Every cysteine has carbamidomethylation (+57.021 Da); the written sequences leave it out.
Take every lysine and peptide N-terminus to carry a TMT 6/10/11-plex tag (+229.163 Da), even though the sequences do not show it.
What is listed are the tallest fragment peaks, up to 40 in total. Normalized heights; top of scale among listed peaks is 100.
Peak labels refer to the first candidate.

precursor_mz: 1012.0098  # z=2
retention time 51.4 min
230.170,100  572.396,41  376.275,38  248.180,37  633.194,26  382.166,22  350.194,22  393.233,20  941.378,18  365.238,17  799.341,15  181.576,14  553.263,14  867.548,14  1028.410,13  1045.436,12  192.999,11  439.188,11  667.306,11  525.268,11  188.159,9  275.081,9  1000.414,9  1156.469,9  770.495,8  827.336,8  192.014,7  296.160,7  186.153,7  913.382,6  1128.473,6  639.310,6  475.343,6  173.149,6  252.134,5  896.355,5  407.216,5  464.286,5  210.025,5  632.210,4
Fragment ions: intact tag (230.17); int(PPT) (296.16); a1 (365.24); y1 (376.28); b1 (393.23); y2 (475.34); a2 (525.27); b2 (553.26); y3 (572.40); a3 (639.31); b3 (667.31); y5 (770.50); a4 (799.34); b4 (827.34); y6 (867.55); a5 (913.38); b5 (941.38); a6 (1000.41); b6 (1028.41); a7 (1128.47); b7 (1156.47)
Assignment: YCNCNSQPPTPVK
Confidence: 0.99
Mods: only the fixed ones; Elemental formula: C81[13C]8H141N21[15N]2O26S2; Precursor mass error: -0.9 ppm; Bond coverage: 11 of 12; Protein: Phosphofurin acidic cluster sorting protein 2 (Pacs2, Q3V3Q7); Taxon: Mus musculus; Measured neutral mass: 2022.005 Da

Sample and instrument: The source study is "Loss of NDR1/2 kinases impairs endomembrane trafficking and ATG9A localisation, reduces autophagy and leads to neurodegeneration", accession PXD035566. Species of origin: Mus musculus. Sample conditions: strain: C57BL/6J background; material: hippocampus; time: postnatal day 20; extract: total proteome (phospho-enrichment flow-through), high-pH reversed-phase fraction; tmt mix: 5 control and 5 Ndr1/2 double knockout hippocampi; fraction: high-pH fraction 4. The peptides result from digestion with trypsin. Instrument and fragmentation method: Orbitrap Eclipse, HCD.